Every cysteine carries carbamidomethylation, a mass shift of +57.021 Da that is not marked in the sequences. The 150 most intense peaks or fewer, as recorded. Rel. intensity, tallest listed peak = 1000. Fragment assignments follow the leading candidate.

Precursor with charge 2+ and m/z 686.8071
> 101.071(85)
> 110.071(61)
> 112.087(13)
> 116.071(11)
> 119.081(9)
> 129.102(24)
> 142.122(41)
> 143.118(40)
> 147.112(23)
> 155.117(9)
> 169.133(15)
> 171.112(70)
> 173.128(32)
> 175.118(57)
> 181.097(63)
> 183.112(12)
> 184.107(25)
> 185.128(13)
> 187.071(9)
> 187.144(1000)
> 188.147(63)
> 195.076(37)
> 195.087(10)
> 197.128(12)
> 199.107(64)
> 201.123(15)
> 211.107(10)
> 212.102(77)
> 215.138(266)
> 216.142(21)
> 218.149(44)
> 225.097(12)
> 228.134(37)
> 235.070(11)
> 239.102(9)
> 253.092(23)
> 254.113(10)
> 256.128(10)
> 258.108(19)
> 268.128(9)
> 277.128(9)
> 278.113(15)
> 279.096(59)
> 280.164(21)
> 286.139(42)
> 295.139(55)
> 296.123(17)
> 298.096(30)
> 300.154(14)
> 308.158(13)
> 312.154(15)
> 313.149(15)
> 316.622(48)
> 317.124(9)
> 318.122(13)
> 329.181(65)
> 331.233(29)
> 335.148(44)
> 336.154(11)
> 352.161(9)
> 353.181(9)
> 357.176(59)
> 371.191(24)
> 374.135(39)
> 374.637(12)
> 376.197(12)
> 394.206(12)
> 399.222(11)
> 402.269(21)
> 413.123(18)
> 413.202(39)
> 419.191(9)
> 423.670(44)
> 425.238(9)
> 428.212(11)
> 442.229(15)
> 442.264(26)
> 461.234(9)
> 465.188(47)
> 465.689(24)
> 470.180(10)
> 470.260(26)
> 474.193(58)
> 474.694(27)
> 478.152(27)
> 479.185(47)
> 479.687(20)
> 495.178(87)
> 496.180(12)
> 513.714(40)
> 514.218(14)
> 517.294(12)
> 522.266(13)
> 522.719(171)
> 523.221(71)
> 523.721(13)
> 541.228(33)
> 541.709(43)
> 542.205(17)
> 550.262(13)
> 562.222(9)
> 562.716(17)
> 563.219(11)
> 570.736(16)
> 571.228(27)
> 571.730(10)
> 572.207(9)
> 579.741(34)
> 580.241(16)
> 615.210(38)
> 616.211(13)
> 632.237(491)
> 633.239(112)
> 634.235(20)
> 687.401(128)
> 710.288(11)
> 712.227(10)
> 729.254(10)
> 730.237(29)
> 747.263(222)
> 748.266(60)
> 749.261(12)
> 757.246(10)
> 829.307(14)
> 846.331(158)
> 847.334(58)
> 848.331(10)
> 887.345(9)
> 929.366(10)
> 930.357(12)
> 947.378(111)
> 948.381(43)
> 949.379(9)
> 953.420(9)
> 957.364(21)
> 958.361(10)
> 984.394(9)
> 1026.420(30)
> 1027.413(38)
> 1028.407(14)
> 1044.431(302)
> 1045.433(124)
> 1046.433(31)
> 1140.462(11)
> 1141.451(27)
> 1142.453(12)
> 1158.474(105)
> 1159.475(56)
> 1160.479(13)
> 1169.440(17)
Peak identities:
imm. H	110.071
imm. R-NH3	112.087
int(PT-CO)	171.112
int(TV-CO)	173.128
y1	175.118
int(PT-H2O)	181.097
int(TV-H2O)	183.112
int(NP-CO)	184.107
a2	187.144
a2 isotope	188.147
b2-H2O	197.128
int(PT)	199.107
int(TV)	201.123
int(NP)	212.102
b2	215.138
b2 isotope	216.142
int(DH-CO)	225.097
int(IN)	228.134
int(DH)	253.092
int(NPT-H2O)	295.139
int(HC)	298.096
b3-NH3	312.154
int(NPT)	313.149
y2-NH3	318.122
b3	329.181
y2	335.148
y2 isotope	336.154
int(VDH)	352.161
y5^2+	374.135
y5^2+ isotope	374.637
int(DHC)	413.123
int(PTVD)	413.202
y6^2+	423.670
y7-H2O^2+	465.188
y7-H2O^2+ isotope	465.689
y7^2+	474.193
y7^2+ isotope	474.694
y3-NH3	478.152
y3	495.178
y3 isotope	496.180
y8-H2O^2+	513.714
y8-H2O^2+ isotope	514.218
y8^2+	522.719
y8^2+ isotope	523.221
y8^2+ 2nd isotope	523.721
int(PTVDH)	550.262
y9-H2O^2+	570.736
y9-NH3^2+	571.228
y9-NH3^2+ isotope	571.730
y9^2+	579.741
y9^2+ isotope	580.241
y4-NH3	615.210
y4-NH3 isotope	616.211
y4	632.237
y4 isotope	633.239
int(PTVDHC)	710.288
y5-H2O	729.254
y5-NH3	730.237
y5	747.263
y5 isotope	748.266
y6-NH3	829.307
y6	846.331
y6 isotope	847.334
y6 2nd isotope	848.331
y7-H2O	929.366
y7-NH3	930.357
y7	947.378
y7 isotope	948.381
y7 2nd isotope	949.379
y8-H2O	1026.420
y8-NH3	1027.413
y8-NH3 isotope	1028.407
y8	1044.431
y8 isotope	1045.433
y8 2nd isotope	1046.433
y9-H2O	1140.462
y9-NH3	1141.451
y9-NH3 isotope	1142.453
y9	1158.474
y9 isotope	1159.475
y9 2nd isotope	1160.479
Sequence: TINPTVDHCCR, probability 99%
Modified residues: only the fixed ones | Formula: C54H89N19O19S2 | Calculated mass: 1371.6024 Da | Error: -2.0 ppm | Neutral mass: 1371.600 Da | Order not fixed by the main ion series: T1-I2

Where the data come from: The biological source of the sample is Rattus norvegicus. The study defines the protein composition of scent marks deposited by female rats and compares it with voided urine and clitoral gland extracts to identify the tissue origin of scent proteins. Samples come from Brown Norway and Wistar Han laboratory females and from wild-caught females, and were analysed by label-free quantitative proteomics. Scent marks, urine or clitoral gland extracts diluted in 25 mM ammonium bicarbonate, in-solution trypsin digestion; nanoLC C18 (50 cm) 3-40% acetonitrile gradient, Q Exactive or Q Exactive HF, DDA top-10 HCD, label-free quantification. Sample details: method: nanoLC-MS/MS, data-dependent acquisition, label-free. The digesting enzyme was trypsin.